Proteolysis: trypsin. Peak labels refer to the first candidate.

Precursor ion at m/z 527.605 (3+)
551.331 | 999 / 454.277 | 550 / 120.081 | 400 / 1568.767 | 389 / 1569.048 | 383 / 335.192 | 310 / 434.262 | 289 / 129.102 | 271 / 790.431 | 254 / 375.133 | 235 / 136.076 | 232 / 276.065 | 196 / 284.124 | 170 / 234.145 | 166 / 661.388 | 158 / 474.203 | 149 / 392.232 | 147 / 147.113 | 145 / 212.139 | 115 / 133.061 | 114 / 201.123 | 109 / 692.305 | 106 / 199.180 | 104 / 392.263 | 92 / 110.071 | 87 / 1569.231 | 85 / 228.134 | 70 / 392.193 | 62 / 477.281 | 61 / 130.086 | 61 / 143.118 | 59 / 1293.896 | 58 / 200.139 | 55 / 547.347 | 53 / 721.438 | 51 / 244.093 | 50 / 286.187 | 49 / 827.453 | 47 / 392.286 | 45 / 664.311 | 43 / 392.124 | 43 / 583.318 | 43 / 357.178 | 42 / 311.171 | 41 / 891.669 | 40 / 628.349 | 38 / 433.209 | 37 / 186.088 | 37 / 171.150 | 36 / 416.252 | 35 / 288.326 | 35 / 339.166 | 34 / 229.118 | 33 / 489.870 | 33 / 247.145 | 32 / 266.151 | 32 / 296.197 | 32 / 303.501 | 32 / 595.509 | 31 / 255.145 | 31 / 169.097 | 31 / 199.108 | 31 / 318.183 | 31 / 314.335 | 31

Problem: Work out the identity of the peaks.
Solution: y1 at 147.113; y2 at 234.145; y3 at 335.192; y4 at 434.262; y5 at 547.347; y6 at 661.388; y7 at 790.431; b2 at 276.065; b3 at 375.133; b4 at 474.203; b6 at 692.305; y1-H2O at 129.102; y1-NH3 at 130.086; y4-H2O at 416.252; a6 at 664.311; int VFA at 318.183; int ENI-H2O at 339.166; int ENI at 357.178; imm F at 120.081

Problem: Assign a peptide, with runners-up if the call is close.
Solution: DC[Carbamidomethyl]VVFAVENIVTSK, 0.99

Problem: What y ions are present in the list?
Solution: y1, y2, y3, y4, y5, y6 and y7.

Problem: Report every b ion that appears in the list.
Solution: b2, b3, b4 and b6.

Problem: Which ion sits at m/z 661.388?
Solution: The signal at m/z 661.388 corresponds to y6, namely the last 6 residues (NIVTSK), charge 1+.

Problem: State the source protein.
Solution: Proteasome subunit alpha type-3 (G4VHX9), residues 44 to 57.